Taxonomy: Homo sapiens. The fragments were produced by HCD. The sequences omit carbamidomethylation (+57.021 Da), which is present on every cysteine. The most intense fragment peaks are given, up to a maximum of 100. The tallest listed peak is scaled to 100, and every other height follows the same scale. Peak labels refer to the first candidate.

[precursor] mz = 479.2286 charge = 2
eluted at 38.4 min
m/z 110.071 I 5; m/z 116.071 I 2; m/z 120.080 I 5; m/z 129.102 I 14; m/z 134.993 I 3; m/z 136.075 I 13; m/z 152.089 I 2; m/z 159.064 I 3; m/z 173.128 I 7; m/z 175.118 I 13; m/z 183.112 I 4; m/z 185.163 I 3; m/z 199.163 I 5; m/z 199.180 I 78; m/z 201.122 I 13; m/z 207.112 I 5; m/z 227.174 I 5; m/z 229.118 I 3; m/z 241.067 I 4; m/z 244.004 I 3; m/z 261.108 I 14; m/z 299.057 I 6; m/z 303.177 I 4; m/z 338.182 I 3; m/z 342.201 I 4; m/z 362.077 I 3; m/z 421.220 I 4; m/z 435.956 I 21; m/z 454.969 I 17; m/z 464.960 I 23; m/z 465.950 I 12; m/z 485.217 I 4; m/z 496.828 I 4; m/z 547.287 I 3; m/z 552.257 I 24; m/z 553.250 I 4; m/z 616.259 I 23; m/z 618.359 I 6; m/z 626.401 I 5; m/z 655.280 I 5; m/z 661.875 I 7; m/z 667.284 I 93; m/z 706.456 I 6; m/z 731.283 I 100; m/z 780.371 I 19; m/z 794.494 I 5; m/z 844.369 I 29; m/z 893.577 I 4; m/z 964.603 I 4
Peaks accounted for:
  175.118 y1 +R
  338.182 y2 +Y
  485.217 y3 +M(+15.99)
  616.259 y4 +M
  731.283 y5 +D
  844.369 y6 +L
  227.174 b2 +LL
  342.201 b3 +D
  421.220 y3-CH4SO
  552.257 y4-CH4SO
  667.284 y5-CH4SO
  780.371 y6-CH4SO
  199.180 a2
  201.122 int LD-CO
  229.118 int LD
  136.075 immonium Y
Best candidate: LLDMM(+15.99)YR (0.95)
Elemental formula: C41H68N10O12S2
Theoretical neutral mass: 956.4460 Da
Mass error: -3.5 ppm
Cleavages seen: 6 of 6